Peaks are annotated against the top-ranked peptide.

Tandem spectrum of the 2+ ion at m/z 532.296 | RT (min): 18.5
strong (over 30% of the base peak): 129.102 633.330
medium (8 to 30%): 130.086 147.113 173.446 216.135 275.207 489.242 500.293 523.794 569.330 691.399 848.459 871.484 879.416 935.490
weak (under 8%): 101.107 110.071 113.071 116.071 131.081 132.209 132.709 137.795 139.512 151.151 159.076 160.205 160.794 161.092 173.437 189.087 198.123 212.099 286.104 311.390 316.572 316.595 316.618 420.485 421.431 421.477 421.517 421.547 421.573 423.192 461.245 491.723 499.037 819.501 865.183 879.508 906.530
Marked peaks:
a1 101.107
y1-H2O 129.102
y1-NH3 130.086
y1 147.113
b2-H2O 198.123
b2 216.135
y3 423.192
y5-CH4SO 569.330
y5 633.330
y7 848.459
y8 935.490
Peptide candidates:
  KSSKPIM(+15.99)EK	99%
Elemental formula: C45H82N12O15S
Theoretical neutral mass: 1062.5743 Da
Matched intensity: 49%
Bonds covered: 5 of 8
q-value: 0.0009
Protein match: Transcription factor HES-1 (HES1, Q14469)
Observed mass: 1062.577 Da
Residues whose order the peaks leave open: S3-K4, P5-I6, M7-E8

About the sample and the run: The sample derives from Homo sapiens. Was there a digestion step? No, the peptides were measured without protease treatment. The instrument in this experiment was Orbitrap Fusion.